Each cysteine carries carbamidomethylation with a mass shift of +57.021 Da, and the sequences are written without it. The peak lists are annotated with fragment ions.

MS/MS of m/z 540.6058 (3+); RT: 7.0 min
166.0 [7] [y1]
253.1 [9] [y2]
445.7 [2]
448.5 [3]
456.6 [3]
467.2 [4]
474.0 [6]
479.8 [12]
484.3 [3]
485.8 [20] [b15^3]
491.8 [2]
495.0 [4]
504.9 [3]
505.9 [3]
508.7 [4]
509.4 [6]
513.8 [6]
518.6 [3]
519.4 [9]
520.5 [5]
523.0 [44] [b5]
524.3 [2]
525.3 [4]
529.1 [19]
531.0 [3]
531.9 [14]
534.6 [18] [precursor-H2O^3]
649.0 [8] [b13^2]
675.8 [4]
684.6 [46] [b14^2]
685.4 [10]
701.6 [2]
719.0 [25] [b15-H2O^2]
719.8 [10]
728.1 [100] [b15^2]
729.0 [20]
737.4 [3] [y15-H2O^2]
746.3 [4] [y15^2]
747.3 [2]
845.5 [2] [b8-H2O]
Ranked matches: {"KVAHSDKPGSTSTASF": "probable, 85%", "another sequence or form": "unlikely, 15%"}
Calculated monoisotopic mass: 1618.7951 Da | Intensity explained: 63% | Protein: Vesicle-associated membrane protein-associated protein A (VAPA, Q9P0L0) | Protein positions: 205-220 | Taxon: Homo sapiens | Peptide ends: one end was not made by the enzyme | Order not fixed by the main ion series: V2-S5, D6-T13

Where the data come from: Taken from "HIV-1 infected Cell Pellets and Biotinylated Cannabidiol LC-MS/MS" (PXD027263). Sample organism: Homo sapiens. Sample conditions: strain: U1 (HIV-1 infected promonocytic cell line); material: cell lysate, PMA-differentiated monocyte-derived macrophages; treatment: biotinylated cannabidiol bait; extract: streptavidin pull-down, low salt wash (TNE50 + 0.1% NP40). Peptides were generated by digestion with trypsin. Spectra from Orbitrap Fusion, fragmentation method CID. Fragment m/z values are accurate only to about 0.5.